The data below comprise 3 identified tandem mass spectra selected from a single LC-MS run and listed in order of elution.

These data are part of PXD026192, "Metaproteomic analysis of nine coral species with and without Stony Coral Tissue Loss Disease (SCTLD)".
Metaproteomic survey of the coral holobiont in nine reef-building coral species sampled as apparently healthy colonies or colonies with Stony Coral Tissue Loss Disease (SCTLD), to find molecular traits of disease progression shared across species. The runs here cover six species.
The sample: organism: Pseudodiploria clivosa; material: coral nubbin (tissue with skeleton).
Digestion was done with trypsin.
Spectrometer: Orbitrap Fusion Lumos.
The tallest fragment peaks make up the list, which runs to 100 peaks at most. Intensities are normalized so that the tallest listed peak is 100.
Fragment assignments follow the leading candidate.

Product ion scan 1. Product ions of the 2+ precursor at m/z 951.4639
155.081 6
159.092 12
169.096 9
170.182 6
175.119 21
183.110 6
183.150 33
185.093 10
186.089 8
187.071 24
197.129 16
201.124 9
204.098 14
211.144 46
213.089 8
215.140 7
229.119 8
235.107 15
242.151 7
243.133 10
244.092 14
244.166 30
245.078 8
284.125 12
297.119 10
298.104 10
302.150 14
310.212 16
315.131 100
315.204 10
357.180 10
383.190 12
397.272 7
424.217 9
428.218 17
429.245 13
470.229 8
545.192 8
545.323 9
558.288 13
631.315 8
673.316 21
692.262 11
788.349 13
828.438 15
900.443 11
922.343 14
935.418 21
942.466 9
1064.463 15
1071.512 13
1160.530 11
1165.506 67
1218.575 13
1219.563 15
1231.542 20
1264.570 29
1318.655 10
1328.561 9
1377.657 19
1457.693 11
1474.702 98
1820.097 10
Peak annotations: 244.166 [y2+], 315.204 [y3+], 429.245 [y4+], 558.288 [y5+], 673.316 [y6+], 788.349 [y7+], 935.418 [y8+], 1064.463 [y9+], 1165.506 [y10+], 1264.570 [y11+], 1377.657 [y12+], 1474.702 [y13+], 187.071 [b2+], 315.131 [b3+], 428.218 [b4+], 1457.693 [y13-NH3+], 297.119 [b3-H2O+], 298.104 [b3-NH3+], 942.466 [precursor-H2O++], 169.096 [internal AP], 183.150 [internal LP-CO], 186.089 [internal NA], 201.124 [internal VT], 211.144 [internal LP], 242.151 [internal QL], 244.092 [internal N[Deamidated]Q], 245.078 [internal DE], 310.212 [internal PLV], 357.180 [internal N[Deamidated]QL]
Candidate peptides:
* AN[Deamidated]QLPLVTEFN[Deamidated]DENAPK (high)

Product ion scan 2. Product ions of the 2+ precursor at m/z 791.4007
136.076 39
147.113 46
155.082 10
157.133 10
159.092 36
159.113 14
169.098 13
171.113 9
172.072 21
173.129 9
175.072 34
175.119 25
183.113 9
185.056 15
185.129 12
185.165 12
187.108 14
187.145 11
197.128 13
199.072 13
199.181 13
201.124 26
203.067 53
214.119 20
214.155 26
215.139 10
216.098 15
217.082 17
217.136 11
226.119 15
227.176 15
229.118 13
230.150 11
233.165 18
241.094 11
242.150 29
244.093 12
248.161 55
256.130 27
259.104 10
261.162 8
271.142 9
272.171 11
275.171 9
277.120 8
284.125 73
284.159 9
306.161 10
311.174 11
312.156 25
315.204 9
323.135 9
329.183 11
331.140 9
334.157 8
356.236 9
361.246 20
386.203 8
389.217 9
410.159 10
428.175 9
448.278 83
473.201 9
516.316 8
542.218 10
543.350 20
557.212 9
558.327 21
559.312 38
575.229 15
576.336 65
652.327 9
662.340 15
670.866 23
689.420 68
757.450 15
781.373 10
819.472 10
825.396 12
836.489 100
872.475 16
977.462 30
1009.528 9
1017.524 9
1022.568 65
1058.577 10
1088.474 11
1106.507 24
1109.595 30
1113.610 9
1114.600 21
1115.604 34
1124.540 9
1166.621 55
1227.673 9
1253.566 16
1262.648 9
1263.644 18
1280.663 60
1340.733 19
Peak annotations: 147.113 [y1+], 248.161 [y2+], 361.246 [y3+], 448.278 [y4+], 576.336 [y5+], 689.420 [y6+], 836.489 [y7+], 1022.568 [y8+], 1109.595 [y9+], 1166.621 [y10+], 1280.663 [y11+], 203.067 [b2+], 473.201 [b5+], 230.150 [y2-H2O+], 558.327 [y5-H2O+], 559.312 [y5-NH3+], 1262.648 [y11-H2O+], 1263.644 [y11-NH3+], 185.056 [b2-H2O+], 284.125 [b3-H2O+], 542.218 [b6-H2O+], 175.072 [a2+], 159.113 [internal SV-CO], 169.098 [internal SV-H2O], 172.072 [internal NG], 173.129 [internal SL-CO], 183.113 [internal SL-H2O], 187.108 [internal SV], 187.145 [internal LT-CO], 197.128 [internal LT-H2O], 201.124 [internal SL], 214.119 [internal VN], 214.155 [internal IQ-CO], 215.139 [internal LT], 216.098 [internal QS], 233.165 [internal FI-CO], 241.094 [internal NGS-H2O], 242.150 [internal IQ], 259.104 [internal NGS], 261.162 [internal FI], 271.142 [internal VNG], 306.161 [internal WF-CO], 311.174 [internal IQS-H2O], 329.183 [internal IQS], 331.140 [internal GSW], 334.157 [internal WF], 389.217 [internal FIQ], 159.092 [immonium W]
Candidate peptides:
* N[Deamidated]SVNGSWFIQSLTK (very high)

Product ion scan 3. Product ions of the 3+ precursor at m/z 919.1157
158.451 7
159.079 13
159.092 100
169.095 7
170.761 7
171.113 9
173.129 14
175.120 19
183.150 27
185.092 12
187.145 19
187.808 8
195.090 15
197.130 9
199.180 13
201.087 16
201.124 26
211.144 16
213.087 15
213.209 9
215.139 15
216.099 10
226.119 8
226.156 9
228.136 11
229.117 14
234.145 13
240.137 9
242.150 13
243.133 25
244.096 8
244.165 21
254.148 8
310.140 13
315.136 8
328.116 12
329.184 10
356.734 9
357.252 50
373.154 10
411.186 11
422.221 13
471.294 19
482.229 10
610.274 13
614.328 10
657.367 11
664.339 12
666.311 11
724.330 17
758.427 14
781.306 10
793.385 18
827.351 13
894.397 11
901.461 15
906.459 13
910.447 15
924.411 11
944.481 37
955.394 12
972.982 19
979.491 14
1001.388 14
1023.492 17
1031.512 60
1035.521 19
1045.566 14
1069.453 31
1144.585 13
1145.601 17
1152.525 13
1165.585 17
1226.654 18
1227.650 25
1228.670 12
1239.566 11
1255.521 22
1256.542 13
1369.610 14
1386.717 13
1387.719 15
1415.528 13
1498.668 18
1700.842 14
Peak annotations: 357.252 [y3+], 471.294 [y4+], 657.367 [y5+], 329.184 [y5++], 758.427 [y6+], 944.481 [y8+], 1031.512 [y9+], 1144.585 [y10+], 1386.717 [y12+], 827.351 [b8+], 955.394 [b9+], 1069.453 [b10+], 1255.521 [b11+], 213.087 [b2-H2O+], 328.116 [b3-H2O+], 310.140 [internal DPP], 411.186 [internal TDPP], 159.092 [immonium W], 1387.719 [y12+ isotope]
Candidate peptides:
* ETDPPDTAQNWIELLSGETWNPLK via the M+1 peak (very high)